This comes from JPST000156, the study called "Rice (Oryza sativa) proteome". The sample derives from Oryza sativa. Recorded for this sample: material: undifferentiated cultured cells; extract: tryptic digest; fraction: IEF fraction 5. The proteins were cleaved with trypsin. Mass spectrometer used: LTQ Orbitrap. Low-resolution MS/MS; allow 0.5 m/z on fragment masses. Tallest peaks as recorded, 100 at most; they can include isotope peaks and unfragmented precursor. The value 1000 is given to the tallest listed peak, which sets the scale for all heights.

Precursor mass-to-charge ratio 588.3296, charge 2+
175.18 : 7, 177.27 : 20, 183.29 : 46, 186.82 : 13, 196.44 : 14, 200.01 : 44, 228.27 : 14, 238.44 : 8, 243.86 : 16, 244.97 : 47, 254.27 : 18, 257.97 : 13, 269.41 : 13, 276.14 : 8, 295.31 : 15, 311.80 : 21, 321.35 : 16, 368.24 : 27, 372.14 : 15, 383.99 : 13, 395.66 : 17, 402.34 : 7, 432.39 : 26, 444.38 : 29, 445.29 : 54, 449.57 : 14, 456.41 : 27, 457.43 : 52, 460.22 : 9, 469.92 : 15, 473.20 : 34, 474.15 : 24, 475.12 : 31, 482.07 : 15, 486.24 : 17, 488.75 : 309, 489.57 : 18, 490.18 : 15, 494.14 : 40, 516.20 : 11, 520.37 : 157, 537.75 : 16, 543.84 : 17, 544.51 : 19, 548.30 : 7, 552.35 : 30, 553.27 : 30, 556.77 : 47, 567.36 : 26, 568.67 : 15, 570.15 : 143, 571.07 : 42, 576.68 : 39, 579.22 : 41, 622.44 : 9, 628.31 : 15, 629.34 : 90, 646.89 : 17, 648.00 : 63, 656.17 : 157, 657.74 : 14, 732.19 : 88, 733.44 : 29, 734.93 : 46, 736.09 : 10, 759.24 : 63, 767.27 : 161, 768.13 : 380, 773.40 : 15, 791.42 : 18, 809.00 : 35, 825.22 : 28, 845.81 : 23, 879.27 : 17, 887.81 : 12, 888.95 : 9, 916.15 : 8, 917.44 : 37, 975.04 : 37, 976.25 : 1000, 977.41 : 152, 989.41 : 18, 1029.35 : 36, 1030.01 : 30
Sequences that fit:
#1 AKPFPDPYLK (confidence 0.95)
Mods: none | Chemical formula: C58H86N12O14 | Intensity explained: 45% | Backbone bonds with an ion: 4 of 9 | Order not shown by the fragments: A1-K2, P3-F4, P5-D6, P7-L9
Identified fragments:
200.01	b2
488.75	y8++
520.37	y4
579.22	prec-H2O++
656.17	b6
732.19	y6
976.25	y8
977.41	y8 iso1
1029.35	b9